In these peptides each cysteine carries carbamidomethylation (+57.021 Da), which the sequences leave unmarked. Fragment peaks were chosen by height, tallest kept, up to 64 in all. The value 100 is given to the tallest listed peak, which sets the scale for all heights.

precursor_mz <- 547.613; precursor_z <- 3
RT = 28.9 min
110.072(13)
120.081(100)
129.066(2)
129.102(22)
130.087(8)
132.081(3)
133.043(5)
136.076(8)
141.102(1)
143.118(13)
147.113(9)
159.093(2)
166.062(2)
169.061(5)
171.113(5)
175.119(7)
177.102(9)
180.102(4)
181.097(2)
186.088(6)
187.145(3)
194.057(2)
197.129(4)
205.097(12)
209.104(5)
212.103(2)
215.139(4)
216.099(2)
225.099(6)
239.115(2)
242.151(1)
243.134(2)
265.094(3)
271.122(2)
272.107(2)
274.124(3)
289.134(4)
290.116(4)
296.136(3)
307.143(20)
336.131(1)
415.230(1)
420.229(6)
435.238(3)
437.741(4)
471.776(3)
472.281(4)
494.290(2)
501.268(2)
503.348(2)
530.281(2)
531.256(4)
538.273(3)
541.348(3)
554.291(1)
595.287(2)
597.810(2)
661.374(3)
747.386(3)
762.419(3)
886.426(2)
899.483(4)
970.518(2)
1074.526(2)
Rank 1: FGLESHAHTIQICK (99%)
Modifications: only the fixed ones
Calculated monoisotopic mass: 1639.8141 Da
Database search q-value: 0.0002
Protein's organism: Homo sapiens
Precursor neutral mass: 1639.817 Da
Order taken from the database: L3-E4, I10-Q11
Fragment assignments: {"147.113": "y1", "307.143": "y2", "420.229": "y3", "661.374": "y5", "762.419": "y6", "899.483": "y7", "970.518": "y8", "554.291": "y9^2", "597.810": "y10^2", "747.386": "y13^2", "205.097": "b2", "129.102": "y1-H2O", "130.087": "y1-NH3", "289.134": "y2-H2O", "290.116": "y2-NH3", "530.281": "y4-H2O", "531.256": "y4-NH3", "538.273": "b10-H2O^2", "177.102": "a2", "143.118": "GL-CO internal", "171.113": "GL internal", "187.145": "TI-CO internal", "197.129": "TI-H2O internal", "209.104": "HA internal", "215.139": "TI internal", "225.099": "SH internal", "239.115": "HT internal", "242.151": "IQ internal", "243.134": "LE internal", "274.124": "IC internal", "296.136": "SHA internal", "110.072": "imm(H)", "120.081": "imm(F)", "133.043": "imm(C(cam))"}

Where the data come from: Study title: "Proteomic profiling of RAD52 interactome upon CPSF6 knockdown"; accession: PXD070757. The material is from Homo sapiens. The sample: strain: HEK293T; material: cells; genotype: control shRNA; treatment: RAD52-FLAG bait; extract: anti-FLAG immunoprecipitation. Digestion of the proteins employed trypsin. The mass spectrometer used was Q Exactive, with HCD as the fragmentation method.